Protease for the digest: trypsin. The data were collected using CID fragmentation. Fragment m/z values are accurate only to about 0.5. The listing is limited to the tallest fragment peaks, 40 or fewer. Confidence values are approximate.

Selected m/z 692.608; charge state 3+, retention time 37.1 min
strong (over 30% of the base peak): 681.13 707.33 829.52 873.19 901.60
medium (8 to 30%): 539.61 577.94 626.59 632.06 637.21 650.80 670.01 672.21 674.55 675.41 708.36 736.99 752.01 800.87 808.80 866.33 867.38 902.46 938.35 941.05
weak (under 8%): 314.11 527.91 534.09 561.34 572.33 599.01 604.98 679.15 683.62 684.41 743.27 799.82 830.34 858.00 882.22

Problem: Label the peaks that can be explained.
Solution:
901.60 → y16++
829.52 → y14++
707.33 → y6
873.19 → y15++
867.38 → y7
736.99 → y12++
672.21 → y11++
800.87 → y13++
708.36 → y6 isotope
938.35 → y8
314.11 → b3-H2O
599.01 → y10++

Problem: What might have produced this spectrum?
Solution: C(cam)NGSGQEFEEAC(cam)PTC(cam)HGK(+8) [0.99]